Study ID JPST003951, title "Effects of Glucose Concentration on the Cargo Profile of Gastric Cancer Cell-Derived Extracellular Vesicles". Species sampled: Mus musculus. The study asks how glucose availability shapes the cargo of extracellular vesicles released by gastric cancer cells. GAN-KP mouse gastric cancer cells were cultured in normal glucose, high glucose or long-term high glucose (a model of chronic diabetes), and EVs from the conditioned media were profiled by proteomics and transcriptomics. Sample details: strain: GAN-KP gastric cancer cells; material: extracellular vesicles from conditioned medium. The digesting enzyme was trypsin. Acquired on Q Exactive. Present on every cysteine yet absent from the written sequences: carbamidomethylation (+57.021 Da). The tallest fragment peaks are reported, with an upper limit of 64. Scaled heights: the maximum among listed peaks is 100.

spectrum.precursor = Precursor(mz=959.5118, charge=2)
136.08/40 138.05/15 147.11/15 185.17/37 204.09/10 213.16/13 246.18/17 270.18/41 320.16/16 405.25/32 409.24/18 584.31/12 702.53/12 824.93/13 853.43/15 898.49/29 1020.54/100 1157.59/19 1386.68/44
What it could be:
  IVGYVGTAHPGEASGIYVK, good
Molecular formula: C88H136N22O26
Calculated mass: 1916.9996 Da
Matched intensity: 84%
Bonds covered: 8 of 18
Labelled peaks:
immonium Y 136.08
y1 147.11
a2 185.17
b2 213.16
y2 246.18
b3 270.18
int. VGY 320.16
y3 409.24
y16²⁺ 824.93
y17²⁺ 853.43
b9 898.49
y10 1020.54
y11 1157.59
y14 1386.68